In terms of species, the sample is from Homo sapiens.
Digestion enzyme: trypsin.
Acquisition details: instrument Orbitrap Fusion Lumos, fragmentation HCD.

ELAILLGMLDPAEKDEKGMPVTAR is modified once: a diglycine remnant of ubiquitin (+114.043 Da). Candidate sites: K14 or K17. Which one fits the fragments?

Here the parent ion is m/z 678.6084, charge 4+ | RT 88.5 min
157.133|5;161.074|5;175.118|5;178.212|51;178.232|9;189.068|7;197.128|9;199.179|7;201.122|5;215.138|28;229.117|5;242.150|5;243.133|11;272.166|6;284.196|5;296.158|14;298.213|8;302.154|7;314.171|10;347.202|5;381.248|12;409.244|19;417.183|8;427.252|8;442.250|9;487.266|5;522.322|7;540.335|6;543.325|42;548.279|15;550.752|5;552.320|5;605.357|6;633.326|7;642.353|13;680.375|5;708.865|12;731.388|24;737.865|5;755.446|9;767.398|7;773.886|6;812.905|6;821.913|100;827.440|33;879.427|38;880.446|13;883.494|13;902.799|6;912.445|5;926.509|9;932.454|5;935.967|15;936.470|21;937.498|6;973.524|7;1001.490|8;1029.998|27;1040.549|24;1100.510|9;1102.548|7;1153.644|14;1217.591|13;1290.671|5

Site = K17; peptide = ELAILLGMLDPAEKDEK[GG]GMPVTAR. With the modification on K17 there is a fit to y8 at 973.524, y9 at 1102.548 and y10 at 1217.591; with it on K14 there is not.

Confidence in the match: 0.99
Assigned peaks: 161.074: internal GM-CO; 175.118: y1; 189.068: internal GM; 197.128: internal PV; 201.122: internal VT; 215.138: a2; 229.117: internal LD; 243.133: b2; 272.166: y5^2+; 284.196: internal LLG; 296.158: b3-H2O; 298.213: internal LAI; 302.154: internal LGM; 314.171: b3; 347.202: y3; 409.244: b4-H2O; 417.183: internal GMLD; 427.252: b4; 487.266: y8^2+; 522.322: b5-H2O; 540.335: b5; 543.325: y5; 548.279: y14^3+; 731.388: y7; 737.865: y12^2+; 812.905: y14-H2O^2+; 821.913: y14^2+; 879.427: y15^2+; 935.967: y16^2+; 936.470: y16^2+ 13C; 973.524: y8; 1001.490: y17^2+; 1029.998: y18^2+; 1102.548: y9; 1217.591: y10